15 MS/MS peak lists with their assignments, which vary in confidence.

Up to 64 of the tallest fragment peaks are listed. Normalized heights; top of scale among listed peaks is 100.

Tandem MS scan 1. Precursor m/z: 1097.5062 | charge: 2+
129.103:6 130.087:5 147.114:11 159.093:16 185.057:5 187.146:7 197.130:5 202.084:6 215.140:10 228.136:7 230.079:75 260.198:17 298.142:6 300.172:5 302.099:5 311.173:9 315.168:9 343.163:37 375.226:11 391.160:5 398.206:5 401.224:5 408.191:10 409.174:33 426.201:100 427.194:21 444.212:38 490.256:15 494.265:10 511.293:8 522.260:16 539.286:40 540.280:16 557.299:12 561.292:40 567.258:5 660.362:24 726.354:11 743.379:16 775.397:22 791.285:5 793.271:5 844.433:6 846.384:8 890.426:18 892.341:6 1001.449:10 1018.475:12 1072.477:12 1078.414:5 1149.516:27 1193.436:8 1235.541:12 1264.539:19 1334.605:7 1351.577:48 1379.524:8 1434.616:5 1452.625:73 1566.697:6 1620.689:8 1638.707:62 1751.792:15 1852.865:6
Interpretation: ANNLDVTMVYPEPWC[Carbamidomethyl]MPR via the M+1 peak
Est. probability: 0.60
Fragment annotation: imm(W) = 159.093, y6 = 846.384, y8 = 1072.477, y9 = 1235.541, y10 = 1334.605, y12 = 1566.697

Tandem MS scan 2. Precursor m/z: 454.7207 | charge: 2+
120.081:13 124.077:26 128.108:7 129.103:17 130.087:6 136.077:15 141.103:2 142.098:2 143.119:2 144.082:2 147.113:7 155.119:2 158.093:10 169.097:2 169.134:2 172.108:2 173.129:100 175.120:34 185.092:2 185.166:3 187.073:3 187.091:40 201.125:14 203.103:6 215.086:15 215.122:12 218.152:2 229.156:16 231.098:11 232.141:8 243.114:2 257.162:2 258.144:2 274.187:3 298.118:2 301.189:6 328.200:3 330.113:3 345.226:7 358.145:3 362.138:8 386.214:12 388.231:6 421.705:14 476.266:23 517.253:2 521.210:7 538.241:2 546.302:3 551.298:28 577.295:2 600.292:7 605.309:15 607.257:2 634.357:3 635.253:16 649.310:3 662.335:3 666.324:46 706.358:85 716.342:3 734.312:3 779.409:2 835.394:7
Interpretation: no reliable match

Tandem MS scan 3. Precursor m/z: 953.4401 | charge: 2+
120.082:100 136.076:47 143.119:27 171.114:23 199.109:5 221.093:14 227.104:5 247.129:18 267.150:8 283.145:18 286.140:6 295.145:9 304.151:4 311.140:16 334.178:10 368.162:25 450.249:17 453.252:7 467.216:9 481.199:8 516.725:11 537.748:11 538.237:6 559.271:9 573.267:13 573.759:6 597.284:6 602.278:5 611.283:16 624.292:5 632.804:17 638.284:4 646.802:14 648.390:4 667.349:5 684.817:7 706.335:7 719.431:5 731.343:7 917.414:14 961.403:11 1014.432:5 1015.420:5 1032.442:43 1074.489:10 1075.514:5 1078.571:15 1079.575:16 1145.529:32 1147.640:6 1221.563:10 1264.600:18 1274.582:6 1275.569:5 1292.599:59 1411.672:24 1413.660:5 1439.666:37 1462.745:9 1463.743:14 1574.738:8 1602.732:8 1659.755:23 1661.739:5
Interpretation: APTNDRFDDLFFYGID
Est. probability: 0.90
Error: +4.0 ppm
Fragment annotation: imm(F) = 120.082, imm(Y) = 136.076, int. GI-CO = 143.119, int. GI = 171.114, int. PT = 199.109, int. YG = 221.093, y2 = 247.129, int. FF-CO = 267.150, int. FY-CO = 283.145, y3-H2O = 286.140, int. FF = 295.145, y3 = 304.151, int. FY = 311.140, int. YGI = 334.178, int. FYG = 368.162, y4 = 467.216, b9++ = 516.725, b10++ = 573.267, b11++ = 646.802, b8 = 917.414, b9-H2O = 1014.432, b9-NH3 = 1015.420, b9 = 1032.442, b10 = 1145.529, a11 = 1264.600, b11-H2O = 1274.582, b11-NH3 = 1275.569, b11 = 1292.599, a12 = 1411.672, b12 = 1439.666, a13 = 1574.738, b13 = 1602.732, b14 = 1659.755

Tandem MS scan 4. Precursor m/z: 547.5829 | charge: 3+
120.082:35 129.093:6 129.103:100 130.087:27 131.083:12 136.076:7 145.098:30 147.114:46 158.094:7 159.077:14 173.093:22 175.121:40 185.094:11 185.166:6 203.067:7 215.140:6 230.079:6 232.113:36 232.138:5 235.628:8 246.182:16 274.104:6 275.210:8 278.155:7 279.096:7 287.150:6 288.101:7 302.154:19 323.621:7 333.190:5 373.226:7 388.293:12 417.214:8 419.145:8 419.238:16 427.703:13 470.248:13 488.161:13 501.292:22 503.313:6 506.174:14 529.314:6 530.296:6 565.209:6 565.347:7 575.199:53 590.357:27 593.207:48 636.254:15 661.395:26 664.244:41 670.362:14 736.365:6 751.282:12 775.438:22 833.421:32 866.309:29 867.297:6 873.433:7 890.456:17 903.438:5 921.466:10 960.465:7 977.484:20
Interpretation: M[Oxidation]S[Dehydrated]AMSSASDNASDLKK
Est. probability: 0.35
Close rivals: M[Oxidation]SAMS[Dehydrated]SASDNASDLKK (prob. 0.20); M[Oxidation]SAMSS[Dehydrated]ASDNASDLKK (prob. 0.15); MS[Dehydrated]AM[Oxidation]SSASDNASDLKK (prob. 0.15)
Same sequence; the site is what is uncertain.
Fragment annotation, taking the likeliest candidate: y1-H2O = 129.103, y1-NH3 = 130.087, int. SA-CO = 131.083, y1 = 147.114, int. SA = 159.077, int. SD = 203.067, int. DN = 230.079, int. ASD = 274.104, y2 = 275.210, b3 = 288.101, y3 = 388.293, b4 = 419.145, b5-H2O = 488.161, y4 = 503.313, b5 = 506.174, b6-H2O = 575.199, y5 = 590.357, b6 = 593.207, a7 = 636.254, y6 = 661.395, b7 = 664.244, b8 = 751.282, y7 = 775.438, b9 = 866.309, y8-NH3 = 873.433, y8 = 890.456, y9-NH3 = 960.465, y9 = 977.484

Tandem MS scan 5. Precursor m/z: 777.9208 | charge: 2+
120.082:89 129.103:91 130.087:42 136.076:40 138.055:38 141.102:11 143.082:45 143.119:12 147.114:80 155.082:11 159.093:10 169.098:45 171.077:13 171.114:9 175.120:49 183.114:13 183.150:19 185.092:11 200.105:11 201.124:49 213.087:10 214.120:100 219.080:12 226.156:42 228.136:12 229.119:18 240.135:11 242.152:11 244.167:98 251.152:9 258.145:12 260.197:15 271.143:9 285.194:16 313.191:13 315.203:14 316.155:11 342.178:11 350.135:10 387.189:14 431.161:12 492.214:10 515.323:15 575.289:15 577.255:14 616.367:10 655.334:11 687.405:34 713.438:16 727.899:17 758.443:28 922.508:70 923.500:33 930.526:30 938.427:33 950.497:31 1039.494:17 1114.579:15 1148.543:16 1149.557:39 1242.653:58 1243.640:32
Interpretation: AAAVGANNQAAQS[Formyl]ILK
Est. probability: 0.85
Error: +7.0 ppm
Fragment annotation: y1-H2O = 129.103, y1-NH3 = 130.087, b2 = 143.082, y1 = 147.114, b3 = 214.120, int. AVG = 228.136, int. AAV = 242.152, y2 = 260.197, int. QAA = 271.143, a4 = 285.194, b4 = 313.191, int. VGAN = 342.178, y5 = 616.367, y6 = 687.405, y7 = 758.443, y10 = 1114.579, y12 = 1242.653

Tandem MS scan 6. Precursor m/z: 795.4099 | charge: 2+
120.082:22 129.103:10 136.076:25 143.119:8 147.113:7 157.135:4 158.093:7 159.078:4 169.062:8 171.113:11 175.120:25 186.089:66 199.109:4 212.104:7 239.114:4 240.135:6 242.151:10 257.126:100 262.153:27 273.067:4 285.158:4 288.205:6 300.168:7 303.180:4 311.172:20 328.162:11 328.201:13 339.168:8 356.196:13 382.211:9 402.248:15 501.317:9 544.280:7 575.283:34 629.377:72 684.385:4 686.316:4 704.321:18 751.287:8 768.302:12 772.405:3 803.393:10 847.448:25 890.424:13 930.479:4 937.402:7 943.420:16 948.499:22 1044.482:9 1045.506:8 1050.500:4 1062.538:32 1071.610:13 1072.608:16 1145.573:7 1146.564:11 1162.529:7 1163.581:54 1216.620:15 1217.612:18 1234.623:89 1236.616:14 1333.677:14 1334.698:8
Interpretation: ANAVATNTW[Dioxidation]GAVNLR
Est. probability: 0.90
Error: +6.0 ppm
Fragment annotation: int. AV-CO = 143.119, a2 = 158.093, b2-NH3 = 169.062, int. AV = 171.113, y1 = 175.120, b2 = 186.089, b3-H2O = 239.114, int. AVA = 242.151, b3 = 257.126, int. NAV = 285.158, y2 = 288.205, a4 = 328.201, b4-NH3 = 339.168, b4 = 356.196, y3 = 402.248, y4 = 501.317, y6 = 629.377, y7 = 847.448, y8-H2O = 930.479, y8 = 948.499, y9-NH3 = 1045.506, y9 = 1062.538, y10-H2O = 1145.573, y10-NH3 = 1146.564, y10 = 1163.581, y11-H2O = 1216.620, y11 = 1234.623

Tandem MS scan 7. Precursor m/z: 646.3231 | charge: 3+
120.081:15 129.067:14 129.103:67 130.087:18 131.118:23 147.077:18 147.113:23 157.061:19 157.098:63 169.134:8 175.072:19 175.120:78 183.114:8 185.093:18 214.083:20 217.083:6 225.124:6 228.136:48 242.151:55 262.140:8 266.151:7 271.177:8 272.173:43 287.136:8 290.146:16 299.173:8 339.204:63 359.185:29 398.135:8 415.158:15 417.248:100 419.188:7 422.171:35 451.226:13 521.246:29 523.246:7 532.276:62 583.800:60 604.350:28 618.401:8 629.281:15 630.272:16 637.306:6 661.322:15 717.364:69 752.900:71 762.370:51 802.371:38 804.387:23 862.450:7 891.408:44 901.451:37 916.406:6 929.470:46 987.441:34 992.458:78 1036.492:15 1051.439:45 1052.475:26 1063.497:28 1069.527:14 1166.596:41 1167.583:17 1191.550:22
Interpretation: SSGSNP[Oxidation]PKPPAPSPVVC[Carbamidomethyl]DK
Est. probability: 0.35
Close rivals: SSGSNPP[Oxidation]KPPAPSPVVC[Carbamidomethyl]DK (prob. 0.35)
Same sequence; the site is what is uncertain.
Fragment annotation, taking the likeliest candidate: y1-H2O = 129.103, y1-NH3 = 130.087, a2 = 147.077, y1 = 147.113, b2-H2O = 157.061, b2 = 175.072, b3-H2O = 214.083, y2 = 262.140, int. PPA = 266.151, int. P[Oxidation]PK = 339.204, y6++ = 359.185, b5-H2O = 415.158, y3 = 422.171, y8++ = 451.226, y4 = 521.246, y11++ = 583.800, int. P[Oxidation]PKPPA = 604.350, y6 = 717.364, y14++ = 752.900, y7 = 804.387, y8 = 901.451, b11 = 1036.492, y10 = 1069.527, y11 = 1166.596

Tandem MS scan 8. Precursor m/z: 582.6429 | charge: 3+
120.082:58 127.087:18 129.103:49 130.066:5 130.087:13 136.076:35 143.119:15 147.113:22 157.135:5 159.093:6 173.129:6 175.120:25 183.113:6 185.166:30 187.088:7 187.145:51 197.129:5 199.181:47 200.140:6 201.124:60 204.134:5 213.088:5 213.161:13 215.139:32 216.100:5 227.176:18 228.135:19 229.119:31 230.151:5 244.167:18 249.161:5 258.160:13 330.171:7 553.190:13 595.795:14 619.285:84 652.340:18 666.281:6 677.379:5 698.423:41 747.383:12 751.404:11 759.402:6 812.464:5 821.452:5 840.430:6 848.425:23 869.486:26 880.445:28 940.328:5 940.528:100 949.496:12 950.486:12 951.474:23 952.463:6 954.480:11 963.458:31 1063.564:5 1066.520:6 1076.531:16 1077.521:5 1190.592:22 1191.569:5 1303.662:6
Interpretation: VETLLNLDTKPYSD[Dehydrated]R
Est. probability: 0.50
Close rivals: VETLLNLDTKPYS[Dehydrated]DR (prob. 0.35)
Same sequence; the site is what is uncertain.
Fragment annotation, taking the likeliest candidate: imm(Y) = 136.076, y1 = 175.120, a2 = 201.124, b2 = 229.119, b3 = 330.171, y10++ = 595.795, y5 = 619.285, y11++ = 652.340, y6 = 747.383, y13++ = 759.402, y7 = 848.425, y8 = 963.458, y9 = 1076.531, y10 = 1190.592, y11 = 1303.662

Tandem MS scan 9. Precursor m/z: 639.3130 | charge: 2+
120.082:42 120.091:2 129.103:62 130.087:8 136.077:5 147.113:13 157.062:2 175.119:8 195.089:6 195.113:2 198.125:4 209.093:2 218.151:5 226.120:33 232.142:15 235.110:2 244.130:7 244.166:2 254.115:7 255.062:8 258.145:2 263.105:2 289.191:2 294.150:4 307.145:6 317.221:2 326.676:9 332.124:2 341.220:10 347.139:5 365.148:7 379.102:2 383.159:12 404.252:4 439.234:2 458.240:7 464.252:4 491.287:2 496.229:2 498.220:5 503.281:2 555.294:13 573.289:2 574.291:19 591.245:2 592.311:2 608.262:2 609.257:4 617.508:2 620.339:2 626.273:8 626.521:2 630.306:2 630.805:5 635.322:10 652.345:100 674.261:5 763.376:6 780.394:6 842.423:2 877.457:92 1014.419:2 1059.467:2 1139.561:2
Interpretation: [Formyl]-EDKPQPPPEGR
Est. probability: 0.75
Fragment annotation: y1 = 175.119, int. PP = 195.113, int. PQ-CO = 198.125, int. PQ = 226.120, y2 = 232.142, int. DK = 244.130, b2-H2O = 255.062, y6++ = 326.676, b3-H2O = 383.159, y8++ = 439.234, y4 = 458.240, b4 = 498.220, y9++ = 503.281, y5 = 555.294, b5-H2O = 608.262, b5-NH3 = 609.257, b5 = 626.273, p-H2O++ = 630.306, p-NH3++ = 630.805, y6-NH3 = 635.322, y6 = 652.345, y7-NH3 = 763.376, y7 = 780.394, y8 = 877.457

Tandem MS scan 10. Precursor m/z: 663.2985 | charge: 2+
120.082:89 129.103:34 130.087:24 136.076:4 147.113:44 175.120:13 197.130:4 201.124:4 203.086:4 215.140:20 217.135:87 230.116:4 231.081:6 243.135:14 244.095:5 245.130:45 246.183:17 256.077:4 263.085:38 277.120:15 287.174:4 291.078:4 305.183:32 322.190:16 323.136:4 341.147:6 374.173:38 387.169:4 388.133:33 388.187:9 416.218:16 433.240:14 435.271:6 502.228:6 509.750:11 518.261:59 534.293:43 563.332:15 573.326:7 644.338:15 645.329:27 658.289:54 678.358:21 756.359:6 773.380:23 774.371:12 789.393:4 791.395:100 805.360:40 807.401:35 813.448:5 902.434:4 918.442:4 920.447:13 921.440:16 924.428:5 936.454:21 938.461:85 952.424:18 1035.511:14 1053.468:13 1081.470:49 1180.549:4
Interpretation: unidentified

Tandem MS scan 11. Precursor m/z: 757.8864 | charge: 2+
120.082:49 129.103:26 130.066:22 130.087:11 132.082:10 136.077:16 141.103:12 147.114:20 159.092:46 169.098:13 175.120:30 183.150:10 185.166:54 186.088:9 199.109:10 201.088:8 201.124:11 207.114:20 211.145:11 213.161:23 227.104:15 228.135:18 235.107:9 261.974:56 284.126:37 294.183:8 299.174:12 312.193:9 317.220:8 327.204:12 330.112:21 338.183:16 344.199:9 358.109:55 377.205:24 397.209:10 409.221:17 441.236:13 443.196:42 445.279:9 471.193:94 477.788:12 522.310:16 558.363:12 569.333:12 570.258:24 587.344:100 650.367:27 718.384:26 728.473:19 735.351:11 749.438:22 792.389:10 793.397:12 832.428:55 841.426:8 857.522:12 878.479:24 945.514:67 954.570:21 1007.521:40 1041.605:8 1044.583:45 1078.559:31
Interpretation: C[Pyro-carbamidomethyl]DVIVINMPLTEK
Est. probability: 0.70
Fragment annotation: y1-H2O = 129.103, y1-NH3 = 130.087, y1 = 147.114, int. PLT-H2O = 294.183, int. PLT = 312.193, int. VIN = 327.204, a3 = 330.112, b3 = 358.109, y3 = 377.205, int. PLTE = 441.236, a4 = 443.196, b4 = 471.193, y5-H2O = 569.333, b5 = 570.258, y5 = 587.344, y6 = 718.384, y7 = 832.428, y8 = 945.514, y9 = 1044.583

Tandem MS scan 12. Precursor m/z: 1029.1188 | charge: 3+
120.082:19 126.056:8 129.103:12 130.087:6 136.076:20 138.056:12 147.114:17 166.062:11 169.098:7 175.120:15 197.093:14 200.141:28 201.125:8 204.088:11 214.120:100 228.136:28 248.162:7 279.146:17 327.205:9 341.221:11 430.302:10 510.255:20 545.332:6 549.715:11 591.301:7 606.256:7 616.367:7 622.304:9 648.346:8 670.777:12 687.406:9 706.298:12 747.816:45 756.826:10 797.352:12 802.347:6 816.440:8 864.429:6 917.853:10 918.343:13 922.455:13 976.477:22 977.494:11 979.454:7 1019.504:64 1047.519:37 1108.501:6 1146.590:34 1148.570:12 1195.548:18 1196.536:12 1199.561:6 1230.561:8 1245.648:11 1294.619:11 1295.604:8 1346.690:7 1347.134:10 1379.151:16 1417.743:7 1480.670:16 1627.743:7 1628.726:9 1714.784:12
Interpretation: YDFNAVVTEQDM[Oxidation]EDTYQPPFETC[Carbamidomethyl]IR via the M+1 peak
Est. probability: 0.55
Fragment annotation: imm(F) = 120.082, imm(Y) = 136.076, y1 = 175.120, y8++ = 510.255, y7 = 922.455, y8 = 1019.504

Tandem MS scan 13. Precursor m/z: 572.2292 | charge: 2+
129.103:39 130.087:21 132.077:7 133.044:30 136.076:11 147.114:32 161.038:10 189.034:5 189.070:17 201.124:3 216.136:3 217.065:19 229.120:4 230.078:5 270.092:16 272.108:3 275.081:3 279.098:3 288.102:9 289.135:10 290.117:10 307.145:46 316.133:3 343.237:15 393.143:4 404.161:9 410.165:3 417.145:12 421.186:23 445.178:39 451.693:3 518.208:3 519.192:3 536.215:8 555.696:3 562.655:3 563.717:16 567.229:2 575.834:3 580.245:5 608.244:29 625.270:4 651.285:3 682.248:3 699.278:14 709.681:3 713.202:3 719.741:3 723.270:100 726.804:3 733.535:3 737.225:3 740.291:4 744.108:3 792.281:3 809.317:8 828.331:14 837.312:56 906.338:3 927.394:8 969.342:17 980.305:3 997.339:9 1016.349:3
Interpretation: M[Oxidation]S[Dehydrated]VEYDNC[Carbamidomethyl]K
Est. probability: 0.90
Error: +5.8 ppm
Fragment annotation: y1-H2O = 129.103, y1-NH3 = 130.087, imm(C(cam)) = 133.044, imm(Y) = 136.076, y1 = 147.114, a2 = 189.070, int. VE-CO = 201.124, b2 = 217.065, int. VE = 229.120, int. DN = 230.078, int. NC[Carbamidomethyl] = 275.081, int. YD = 279.098, y2-H2O = 289.135, y2-NH3 = 290.117, y2 = 307.145, b3 = 316.133, int. YDN = 393.143, y3-NH3 = 404.161, y3 = 421.186, b4 = 445.178, y4-H2O = 518.208, y4-NH3 = 519.192, y4 = 536.215, p-NH3++ = 563.717, a5 = 580.245, b5 = 608.244, y5-NH3 = 682.248, y5 = 699.278, b6 = 723.270, a7 = 809.317, y6 = 828.331, b7 = 837.312, y7 = 927.394, a8 = 969.342, b8-NH3 = 980.305, b8 = 997.339

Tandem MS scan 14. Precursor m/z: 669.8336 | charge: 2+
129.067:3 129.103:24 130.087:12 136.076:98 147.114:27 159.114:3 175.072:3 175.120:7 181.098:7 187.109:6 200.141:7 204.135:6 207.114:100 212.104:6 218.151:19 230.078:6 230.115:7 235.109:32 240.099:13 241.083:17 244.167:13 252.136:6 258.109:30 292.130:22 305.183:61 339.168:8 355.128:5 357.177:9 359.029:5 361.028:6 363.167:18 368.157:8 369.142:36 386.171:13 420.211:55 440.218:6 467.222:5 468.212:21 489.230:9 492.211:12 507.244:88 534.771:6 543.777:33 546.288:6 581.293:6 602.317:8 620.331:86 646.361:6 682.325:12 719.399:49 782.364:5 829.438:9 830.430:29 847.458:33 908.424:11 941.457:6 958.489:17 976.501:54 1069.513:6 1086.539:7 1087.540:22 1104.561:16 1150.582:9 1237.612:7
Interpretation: AYQEQVLSN[Deamidated]SAK
Est. probability: 0.99
Error: +4.7 ppm
Fragment annotation: y1-H2O = 129.103, y1-NH3 = 130.087, imm(Y) = 136.076, y1 = 147.114, y2-H2O = 200.141, a2 = 207.114, y2 = 218.151, int. QE-CO = 230.115, b2 = 235.109, int. QE-H2O = 240.099, int. QE = 258.109, int. YQ = 292.130, y3 = 305.183, int. EQV-H2O = 339.168, int. EQV = 357.177, b3 = 363.167, int. QEQ-H2O = 368.157, int. QEQ = 386.171, y4 = 420.211, y5-H2O = 489.230, b4 = 492.211, y5 = 507.244, y10-H2O++ = 543.777, y6-H2O = 602.317, y6 = 620.331, y7 = 719.399, y8-NH3 = 830.430, y8 = 847.458, y9-H2O = 958.489, y9 = 976.501, y10-NH3 = 1087.540, y10 = 1104.561

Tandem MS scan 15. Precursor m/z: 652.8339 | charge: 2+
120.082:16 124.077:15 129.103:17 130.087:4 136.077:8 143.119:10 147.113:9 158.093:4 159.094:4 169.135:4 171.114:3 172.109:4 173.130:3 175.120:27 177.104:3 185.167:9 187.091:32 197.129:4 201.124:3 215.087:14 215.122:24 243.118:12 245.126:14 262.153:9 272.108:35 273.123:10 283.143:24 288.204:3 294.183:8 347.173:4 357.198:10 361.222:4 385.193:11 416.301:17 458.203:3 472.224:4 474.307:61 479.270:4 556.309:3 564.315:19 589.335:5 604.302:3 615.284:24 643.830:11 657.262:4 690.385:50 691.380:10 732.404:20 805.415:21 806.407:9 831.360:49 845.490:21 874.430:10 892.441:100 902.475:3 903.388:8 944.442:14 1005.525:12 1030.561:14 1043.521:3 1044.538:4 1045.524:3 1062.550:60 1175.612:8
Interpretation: unknown

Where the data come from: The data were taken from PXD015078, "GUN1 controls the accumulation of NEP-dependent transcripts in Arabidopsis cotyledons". The sample was obtained from Arabidopsis thaliana. The enzyme used for digestion was trypsin. MS used: Q Exactive.